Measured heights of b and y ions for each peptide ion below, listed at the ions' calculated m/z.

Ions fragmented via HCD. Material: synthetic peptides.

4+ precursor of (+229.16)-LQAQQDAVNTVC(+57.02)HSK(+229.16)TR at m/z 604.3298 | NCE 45
  471.313 (100%) [b2]
  542.350 (50%) [b3]
  343.254 (47%) [b1]
  670.409 (29%) [b4]
  175.119 (22%) [y1]
  666.356 (20%) [y9^2]
  509.277 (13%) [y6^2]
  913.494 (13%) [b6]
  1017.546 (13%) [y6]
  558.811 (9%) [y7^2]
  609.335 (9%) [y8^2]
  720.457 (8%) [y4]
  429.261 (7%) [y5^2]
  715.890 (7%) [y10^2]
  857.515 (7%) [y5]
  751.409 (5%) [y11^2]
  1116.615 (5%) [y7]
  808.922 (4%) [y12^2]
  984.531 (4%) [b7]
  276.167 (3%) [y2]
  798.467 (3%) [b5]
  1331.705 (3%) [y9]
  360.732 (2%) [y4^2]
  633.424 (2%) [y3]
  1217.662 (2%) [y8]

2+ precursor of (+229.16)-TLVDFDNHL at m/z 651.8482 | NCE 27
  586.301 (100%) [b8^2]
  1034.536 (63%) [b7]
  920.493 (48%) [b6]
  658.397 (47%) [b4]
  269.161 (37%) [y2]
  383.204 (32%) [y3]
  645.299 (27%) [y5]
  543.370 (9%) [b3]
  805.466 (6%) [b5]
  331.218 (4%) [b1]
  498.231 (4%) [y4]
  444.302 (3%) [b2]
  760.326 (3%) [y6]
  972.479 (3%) [y8]
  859.394 (2%) [y7]

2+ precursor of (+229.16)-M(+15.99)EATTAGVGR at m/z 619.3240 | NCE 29
  732.400 (100%) [y8]
  861.442 (83%) [y9]
  907.439 (65%) [b7]
  175.119 (61%) [y1]
  506.248 (58%) [b2]
  1006.508 (52%) [b8]
  388.230 (46%) [y4]
  377.206 (43%) [b1]
  850.418 (43%) [b6]
  1063.529 (40%) [b9]
  577.285 (20%) [b3]
  560.315 (17%) [y6]
  678.333 (16%) [b4]
  232.140 (15%) [y2]
  661.363 (14%) [y7]
  459.267 (11%) [y5]

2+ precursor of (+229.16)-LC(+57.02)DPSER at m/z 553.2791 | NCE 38
  488.246 (100%) [y4]
  618.312 (75%) [b3]
  175.119 (22%) [y1]
  343.254 (7%) [b1]
  503.285 (7%) [b2]
  802.397 (3%) [b5]
  931.439 (3%) [b6]
  763.304 (2%) [y6]
  304.162 (1%) [y2]

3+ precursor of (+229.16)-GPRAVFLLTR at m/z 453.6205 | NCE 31
  485.805 (100%) [b7^2]
  542.347 (98%) [b8^2]
  175.119 (93%) [y1]
  649.403 (87%) [y5]
  270.676 (72%) [b3^2]
  502.335 (62%) [y4]
  592.871 (54%) [b9^2]
  389.251 (49%) [y3]
  429.263 (42%) [b6^2]
  819.509 (38%) [y7]
  748.472 (24%) [y6]
  287.192 (18%) [b1]
  970.604 (15%) [b7]
  276.167 (14%) [y2]
  306.195 (14%) [b4^2]
  355.729 (13%) [b5^2]
  325.205 (7%) [y5^2]
  857.519 (7%) [b6]
  536.835 (6%) [y9^2]
  251.671 (3%) [y4^2]
  1083.688 (3%) [b8]
  710.451 (2%) [b5]
  384.244 (1%) [b2]

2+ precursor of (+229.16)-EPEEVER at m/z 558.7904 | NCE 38
  175.119 (100%) [y1]
  758.368 (89%) [y6]
  359.213 (81%) [b1]
  714.351 (66%) [b4]
  942.462 (28%) [b6]
  585.308 (26%) [b3]
  813.419 (25%) [b5]
  403.230 (23%) [y3]
  532.273 (15%) [y4]
  304.162 (4%) [y2]

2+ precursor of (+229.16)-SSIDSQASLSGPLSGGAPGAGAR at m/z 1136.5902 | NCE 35
  632.345 (100%) [b4]
  1640.835 (66%) [y19]
  1154.591 (43%) [y14]
  528.289 (39%) [y6]
  847.436 (37%) [b6]
  1067.559 (35%) [y13]
  1354.707 (34%) [y16]
  918.473 (32%) [b7]
  404.234 (29%) [b2]
  1005.505 (29%) [b8]
  1425.745 (29%) [y17]
  1118.589 (23%) [b9]
  1010.538 (21%) [y12]
  1755.862 (21%) [y20]
  317.202 (20%) [b1]
  517.318 (19%) [b3]
  1205.621 (19%) [b10]
  1267.675 (19%) [y15]
  719.377 (18%) [b5]
  175.119 (16%) [y1]
  713.369 (16%) [y9]
  800.401 (16%) [y10]
  1553.803 (12%) [y18]
  1262.643 (11%) [b11]
  1744.891 (8%) [b17]
  1955.978 (8%) [y22]
  599.326 (7%) [y7]
  656.347 (7%) [y8]
  1472.779 (7%) [b13]
  303.178 (6%) [y3]
  1673.854 (5%) [b16]
  1868.946 (5%) [y21]
  374.215 (4%) [y4]
  1559.811 (4%) [b14]
  431.236 (3%) [y5]
  913.485 (3%) [y11]
  978.493 (2%) [y22^2]
  1359.695 (2%) [b12]
  246.156 (1%) [y2]

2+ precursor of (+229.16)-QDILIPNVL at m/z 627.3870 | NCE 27
  812.508 (100%) [b5]
  442.266 (45%) [y4]
  699.424 (23%) [b4]
  1023.604 (10%) [b7]
  586.340 (4%) [b3]
  231.170 (3%) [y2]
  473.256 (2%) [b2]
  555.350 (1%) [y5]

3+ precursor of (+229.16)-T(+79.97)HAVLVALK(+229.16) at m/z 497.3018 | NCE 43
  274.625 (100%) [b2^2]
  310.144 (85%) [b3^2]
  376.276 (82%) [y1]
  560.397 (66%) [y3]
  489.360 (52%) [y2]
  359.678 (34%) [b4^2]
  619.280 (34%) [b3]
  548.243 (33%) [b2]
  659.465 (27%) [y4]
  718.349 (15%) [b4]
  411.184 (11%) [b1]
  772.549 (7%) [y5]
  416.220 (6%) [b5^2]
  831.433 (3%) [b5]
  245.184 (2%) [y2^2]

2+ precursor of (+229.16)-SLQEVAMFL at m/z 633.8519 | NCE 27
  857.493 (100%) [b6]
  988.534 (93%) [b7]
  279.170 (58%) [y2]
  687.387 (23%) [b4]
  786.456 (21%) [b5]
  410.211 (5%) [y3]
  1135.602 (5%) [b8]
  132.102 (4%) [y1]
  558.345 (4%) [b3]

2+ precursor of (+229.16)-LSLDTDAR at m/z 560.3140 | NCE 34
  246.156 (100%) [y2]
  874.472 (48%) [b6]
  658.397 (20%) [b4]
  462.231 (14%) [y4]
  175.119 (8%) [y1]
  343.254 (7%) [b1]
  777.374 (5%) [y7]
  430.286 (4%) [b2]
  543.370 (4%) [b3]
  759.445 (2%) [b5]
  945.509 (2%) [b7]
  577.258 (1%) [y5]

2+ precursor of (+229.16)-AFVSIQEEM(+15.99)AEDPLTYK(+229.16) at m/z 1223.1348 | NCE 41
  448.276 (100%) [b2]
  301.207 (86%) [b1]
  634.376 (66%) [b4]
  547.344 (57%) [b3]
  376.276 (50%) [y1]
  850.524 (49%) [y5]
  539.339 (36%) [y2]
  640.387 (28%) [y3]
  875.519 (15%) [b6]
  747.460 (14%) [b5]
  1004.561 (9%) [b7]
  1133.604 (5%) [b8]
  753.471 (4%) [y4]
  965.551 (3%) [y6]
  1094.593 (2%) [y7]
  1165.630 (1%) [y8]

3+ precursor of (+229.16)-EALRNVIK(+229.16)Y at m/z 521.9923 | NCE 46
  430.250 (100%) [b2]
  539.339 (78%) [y2]
  543.334 (60%) [b3]
  359.213 (51%) [b1]
  652.423 (44%) [y3]
  350.221 (27%) [b4^2]
  407.243 (23%) [b5^2]
  865.534 (22%) [y5]
  603.382 (13%) [y8^2]
  182.081 (12%) [y1]
  513.319 (10%) [b7^2]
  1025.630 (9%) [b7]
  456.777 (8%) [b6^2]
  699.435 (8%) [b4]
  751.492 (6%) [y4]

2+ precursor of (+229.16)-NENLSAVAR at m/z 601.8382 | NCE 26
  175.119 (100%) [y1]
  858.452 (54%) [b6]
  1028.557 (54%) [b8]
  957.520 (40%) [b7]
  859.463 (38%) [y8]
  730.421 (36%) [y7]
  473.256 (34%) [b2]
  344.213 (22%) [b1]
  700.383 (21%) [b4]
  587.299 (19%) [b3]
  787.415 (15%) [b5]
  616.378 (11%) [y6]
  503.294 (10%) [y5]
  246.156 (8%) [y2]
  345.224 (7%) [y3]
  416.262 (6%) [y4]
  430.235 (4%) [y8^2]